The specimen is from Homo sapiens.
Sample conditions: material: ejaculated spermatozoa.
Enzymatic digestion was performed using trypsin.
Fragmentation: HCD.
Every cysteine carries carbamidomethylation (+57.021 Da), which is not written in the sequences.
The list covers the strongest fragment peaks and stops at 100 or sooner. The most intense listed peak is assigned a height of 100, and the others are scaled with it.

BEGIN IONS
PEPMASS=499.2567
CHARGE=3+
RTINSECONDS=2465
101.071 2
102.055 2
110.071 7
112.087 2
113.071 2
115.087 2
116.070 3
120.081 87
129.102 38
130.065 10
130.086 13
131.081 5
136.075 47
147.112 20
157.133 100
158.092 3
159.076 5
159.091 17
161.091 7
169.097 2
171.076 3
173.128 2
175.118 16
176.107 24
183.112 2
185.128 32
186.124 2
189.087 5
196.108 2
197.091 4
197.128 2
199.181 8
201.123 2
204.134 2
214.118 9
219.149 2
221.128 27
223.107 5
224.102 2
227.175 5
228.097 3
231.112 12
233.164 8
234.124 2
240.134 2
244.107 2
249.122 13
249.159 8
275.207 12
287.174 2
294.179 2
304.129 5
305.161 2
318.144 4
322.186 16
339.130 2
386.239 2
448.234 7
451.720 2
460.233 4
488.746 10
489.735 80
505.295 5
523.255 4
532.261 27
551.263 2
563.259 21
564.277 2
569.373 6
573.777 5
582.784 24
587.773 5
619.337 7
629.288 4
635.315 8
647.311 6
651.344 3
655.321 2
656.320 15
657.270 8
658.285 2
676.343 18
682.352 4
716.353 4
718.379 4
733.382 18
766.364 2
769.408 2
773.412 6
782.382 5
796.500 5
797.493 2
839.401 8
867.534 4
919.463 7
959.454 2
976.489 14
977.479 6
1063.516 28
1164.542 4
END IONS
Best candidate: ALFTSGWNNTEKK (almost certain, 99%)
Theoretical neutral mass: 1494.7467 Da
From protein: Kelch-like protein 10 (KLHL10, Q6JEL2)
Taxon: Homo sapiens
Precursor neutral mass: 1494.748 Da
Residues whose order the peaks leave open: A1-L2, T10-E11
Identified fragments: 147.112 [y1] | 275.207 [y2] | 505.295 [y4] | 619.337 [y5] | 733.382 [y6] | 919.463 [y7] | 460.233 [y7++] | 976.489 [y8] | 488.746 [y8++] | 1063.516 [y9] | 532.261 [y9++] | 582.784 [y10++] | 656.320 [y11++] | 185.128 [b2] | 129.102 [y1-H2O] | 130.086 [y1-NH3] | 386.239 [y3-H2O] | 716.353 [y6-NH3] | 451.720 [y7-NH3++] | 959.454 [y8-NH3] | 523.255 [y9-H2O++] | 573.777 [y10-H2O++] | 647.311 [y11-H2O++] | 157.133 [a2] | 161.091 [TS-CO internal] | 171.076 [TS-H2O internal] | 189.087 [TS internal] | 221.128 [FT-CO internal] | 231.112 [FT-H2O internal] | 244.107 [GW internal] | 249.122 [FT internal] | 102.055 [imm(E)] | 120.081 [imm(F)] | 159.091 [imm(W)]